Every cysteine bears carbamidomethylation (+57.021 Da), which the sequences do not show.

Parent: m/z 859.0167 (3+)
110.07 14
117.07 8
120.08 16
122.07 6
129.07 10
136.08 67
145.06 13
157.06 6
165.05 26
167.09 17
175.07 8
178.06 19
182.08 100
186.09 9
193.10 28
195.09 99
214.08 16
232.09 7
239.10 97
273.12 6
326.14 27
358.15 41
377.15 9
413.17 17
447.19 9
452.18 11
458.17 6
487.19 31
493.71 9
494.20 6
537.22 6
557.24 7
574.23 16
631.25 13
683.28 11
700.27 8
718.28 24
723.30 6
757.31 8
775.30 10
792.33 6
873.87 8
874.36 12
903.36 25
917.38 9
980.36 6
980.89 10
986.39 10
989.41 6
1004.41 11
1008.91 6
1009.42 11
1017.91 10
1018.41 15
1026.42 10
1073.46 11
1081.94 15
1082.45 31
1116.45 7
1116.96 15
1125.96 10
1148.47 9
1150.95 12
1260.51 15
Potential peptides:
* GHYESGSGQTSGFGQHESGSGQSSGY - 0.99
Modified residues: none
Molecular formula: C105H147N33O44
Calculated mass: 2574.0280 Da
Precursor error: +0.1 ppm
Cleavages seen: 17 of 25
Organism: Homo sapiens
Residues whose order the peaks leave open: G1-H2, S11-G12, F13-S18, G19-S20
Fragment assignments:
182.08: y1
239.10: y2
326.14: y3
413.17: y4
195.09: b2
358.15: b3
487.19: b4
574.23: b5
631.25: b6
718.28: b7
775.30: b8
903.36: b9
452.18: b9(2+)
1004.41: b10
1148.47: b12
917.38: b18(2+)
989.41: b20(2+)
1017.91: b21(2+)
1081.94: b22(2+)
700.27: b7-H2O
493.71: b10-H2O(2+)
494.20: b10-NH3(2+)
537.22: b11-H2O(2+)
980.89: b20-NH3(2+)
1008.91: b21-H2O(2+)
1116.45: b23-H2O(2+)
1116.96: b23-NH3(2+)
167.09: a2
117.07: internal SG-CO
145.06: internal SG
157.06: internal SS-H2O
175.07: internal SS
186.09: internal GQ
214.08: internal SGS-H2O
232.09: internal SGS
273.12: internal SGQ
110.07: Imm-H
120.08: Imm-F
136.08: Imm-Y
1009.42: b21-H2O(2+) M+1
1018.41: b21(2+) M+1
1082.45: b22(2+) M+1

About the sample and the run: Origin (species): Homo sapiens. Recorded for this sample: material: laser-microdissected kidney biopsy tissue (FFPE); clinical group: idiopathic nephrotic syndrome. The protease here was trypsin. The mass spectrometer used was Orbitrap Exploris 480, with HCD as the fragmentation method.